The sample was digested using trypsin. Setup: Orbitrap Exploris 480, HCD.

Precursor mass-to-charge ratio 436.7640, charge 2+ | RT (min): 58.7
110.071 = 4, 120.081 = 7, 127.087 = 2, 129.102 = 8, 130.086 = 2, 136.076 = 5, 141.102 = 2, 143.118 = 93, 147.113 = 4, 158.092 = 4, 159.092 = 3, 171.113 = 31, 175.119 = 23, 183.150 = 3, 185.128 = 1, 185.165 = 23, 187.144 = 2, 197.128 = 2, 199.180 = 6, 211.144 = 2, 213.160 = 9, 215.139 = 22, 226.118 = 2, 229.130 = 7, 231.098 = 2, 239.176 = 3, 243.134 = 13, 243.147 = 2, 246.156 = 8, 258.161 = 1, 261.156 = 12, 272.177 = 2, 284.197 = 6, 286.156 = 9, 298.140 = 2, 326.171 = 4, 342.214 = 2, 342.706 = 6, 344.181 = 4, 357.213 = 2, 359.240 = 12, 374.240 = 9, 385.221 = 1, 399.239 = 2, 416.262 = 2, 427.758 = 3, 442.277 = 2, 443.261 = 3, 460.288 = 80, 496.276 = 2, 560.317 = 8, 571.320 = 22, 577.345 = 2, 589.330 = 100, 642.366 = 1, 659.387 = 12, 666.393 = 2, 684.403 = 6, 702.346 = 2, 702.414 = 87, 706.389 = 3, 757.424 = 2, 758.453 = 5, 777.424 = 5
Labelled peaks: 175.119: y1; 246.156: y2; 359.240: y3; 460.288: y4; 589.330: y5; 702.414: y6; 171.113: b2; 284.197: b3; 158.092: y1-17; 229.130: y2-17; 342.214: y3-17; 442.277: y4-18; 443.261: y4-17; 571.320: y5-18; 684.403: y6-18; 342.706: y6-18(2+); 496.276: b5-18; 143.118: a2; 427.758: p-18(2+); 185.128: int LA; 187.144: int TL-28; 197.128: int TL-18; 215.139: int TL; 231.098: int ET; 243.134: int LE; 326.171: int LET-18; 344.181: int LET
Proposed sequence: GLLETLAR
Confidence: very strong, 99%
Molecular formula: C38H69N11O12; Theoretical neutral mass: 871.5127 Da; Bonds covered: 6 of 7; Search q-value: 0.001; Order not fixed by the main ion series: G1-L2